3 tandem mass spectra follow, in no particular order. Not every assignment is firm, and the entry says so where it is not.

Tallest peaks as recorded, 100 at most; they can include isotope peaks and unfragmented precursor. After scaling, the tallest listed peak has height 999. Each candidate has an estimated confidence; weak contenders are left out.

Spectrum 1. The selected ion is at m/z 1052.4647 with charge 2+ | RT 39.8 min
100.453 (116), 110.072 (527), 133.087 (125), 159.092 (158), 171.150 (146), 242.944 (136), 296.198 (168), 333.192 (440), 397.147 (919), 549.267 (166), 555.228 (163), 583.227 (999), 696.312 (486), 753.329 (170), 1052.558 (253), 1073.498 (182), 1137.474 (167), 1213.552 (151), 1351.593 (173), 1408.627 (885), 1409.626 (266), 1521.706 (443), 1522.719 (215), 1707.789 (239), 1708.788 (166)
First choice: (+43.01)-ESHWIGLTDSEQESEWK (low, 40%); alternatively none of these (low, 60%)
Peak labels: 333.192: y2, 549.267: y4, 1137.474: y9, 1351.593: y11, 1408.627: y12, 1521.706: y13, 1707.789: y14, 397.147: b3, 583.227: b4, 696.312: b5, 753.329: b6, 555.228: a4, 110.072: imm. H, 159.092: imm. W, 1409.626: y12 M+1, 1522.719: y13 M+1, 1708.788: y14 M+1

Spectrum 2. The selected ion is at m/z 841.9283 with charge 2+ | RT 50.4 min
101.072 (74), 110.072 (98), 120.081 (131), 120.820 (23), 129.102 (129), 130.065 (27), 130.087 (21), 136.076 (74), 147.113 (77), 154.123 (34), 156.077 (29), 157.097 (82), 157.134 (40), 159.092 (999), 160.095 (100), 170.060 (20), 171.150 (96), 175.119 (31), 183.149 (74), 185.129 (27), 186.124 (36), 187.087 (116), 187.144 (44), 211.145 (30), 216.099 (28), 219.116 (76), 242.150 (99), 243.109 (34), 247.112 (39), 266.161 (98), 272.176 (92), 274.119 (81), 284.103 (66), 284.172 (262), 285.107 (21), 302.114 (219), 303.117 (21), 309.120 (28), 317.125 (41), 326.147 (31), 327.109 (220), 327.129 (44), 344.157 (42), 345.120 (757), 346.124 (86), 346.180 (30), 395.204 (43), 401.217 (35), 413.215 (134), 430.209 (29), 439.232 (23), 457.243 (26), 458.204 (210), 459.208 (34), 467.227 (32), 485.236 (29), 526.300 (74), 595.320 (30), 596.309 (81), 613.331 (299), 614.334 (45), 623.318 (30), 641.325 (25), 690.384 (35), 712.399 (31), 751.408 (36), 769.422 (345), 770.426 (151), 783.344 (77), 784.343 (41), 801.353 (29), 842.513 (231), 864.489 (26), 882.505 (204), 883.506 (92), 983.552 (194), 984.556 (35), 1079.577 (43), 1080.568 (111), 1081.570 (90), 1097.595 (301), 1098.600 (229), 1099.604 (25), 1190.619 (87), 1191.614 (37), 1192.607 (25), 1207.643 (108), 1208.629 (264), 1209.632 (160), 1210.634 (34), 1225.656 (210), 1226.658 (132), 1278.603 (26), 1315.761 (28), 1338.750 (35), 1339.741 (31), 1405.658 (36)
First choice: (+43.01)-DWIQNTLGVSLEHK (fairly high, 90%)
Peak labels: 147.113: y1, 284.172: y2, 413.215: y3, 526.300: y4, 613.331: y5, 712.399: y6, 769.422: y7, 882.505: y8, 983.552: y9, 1097.595: y10, 1225.656: y11, 1338.750: y12, 345.120: b2, 458.204: b3, 801.353: b6, 129.102: y1-H2O, 130.087: y1-NH3, 266.161: y2-H2O, 395.204: y3-H2O, 595.320: y5-H2O, 596.309: y5-NH3, 751.408: y7-H2O, 864.489: y8-H2O, 1079.577: y10-H2O, 1080.568: y10-NH3, 1207.643: y11-H2O, 1208.629: y11-NH3, 327.109: b2-H2O, 783.344: b6-H2O, 317.125: a2, 430.209: a3, 157.097: internal GV, 216.099: internal NT, 242.150: internal IQ, 243.109: internal QN, 326.147: internal QNT-H2O, 344.157: internal QNT, 457.243: internal IQNT, 467.227: internal SLEH, 101.072: imm. Q, 110.072: imm. H, 159.092: imm. W, 160.095: imm. W M+1, 346.124: b2 M+1, 459.208: b3 M+1, 614.334: y5 M+1, 770.426: y7 M+1, 784.343: b6-H2O M+1, 883.506: y8 M+1, 984.556: y9 M+1, 1081.570: y10-NH3 M+1, 1098.600: y10 M+1, 1099.604: y10 M+2, 1209.632: y11-NH3 M+1, 1210.634: y11-NH3 M+2, 1226.658: y11 M+1

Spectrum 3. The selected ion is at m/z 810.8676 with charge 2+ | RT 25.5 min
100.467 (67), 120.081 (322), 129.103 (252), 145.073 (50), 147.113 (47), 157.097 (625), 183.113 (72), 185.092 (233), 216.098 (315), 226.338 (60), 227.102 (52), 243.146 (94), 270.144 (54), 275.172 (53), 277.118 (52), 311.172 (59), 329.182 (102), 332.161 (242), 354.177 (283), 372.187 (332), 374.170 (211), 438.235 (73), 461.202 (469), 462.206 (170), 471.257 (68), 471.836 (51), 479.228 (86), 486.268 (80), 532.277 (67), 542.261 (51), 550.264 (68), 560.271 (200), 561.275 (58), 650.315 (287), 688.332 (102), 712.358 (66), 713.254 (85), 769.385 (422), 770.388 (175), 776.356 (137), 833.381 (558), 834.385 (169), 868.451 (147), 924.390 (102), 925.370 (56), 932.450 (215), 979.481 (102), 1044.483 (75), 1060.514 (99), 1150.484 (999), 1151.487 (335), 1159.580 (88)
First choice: (+43.01)-LSQVPENC(+57.02)PDYQK (fairly high, 85%); alternatively none of these (very low, 15%)
Peak labels: 147.113: y1, 275.172: y2, 438.235: y3, 650.315: y5, 924.390: y7, 1150.484: y9, 157.097: b1, 372.187: b3, 471.257: b4, 354.177: b3-H2O, 129.103: a1, 713.254: internal PENC(+57.02)PD, 1151.487: y9 M+1

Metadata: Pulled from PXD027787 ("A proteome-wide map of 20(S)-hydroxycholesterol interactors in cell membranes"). The sample comes from Mus musculus. A biotinylated, photoreactive chemoproteomics probe mimicking the osteogenic oxysterol 20(S)-hydroxycholesterol was used to map its protein interactors in membranes of living mouse fibroblasts. Probe pulldowns with competition by 20(S)-hydroxycholesterol and related sterols were quantified by TMT multiplexing or label-free analysis. Biotinylated probe pulldowns from NIH3T3 cell lysates; on-bead reduction, alkylation and trypsin digestion; C18 stage-tip desalting; TMT6/TMT10 labelling or label-free; Orbitrap Eclipse with real-time search and Q Exactive HF. The digestion used trypsin. Fragmentation method: HCD.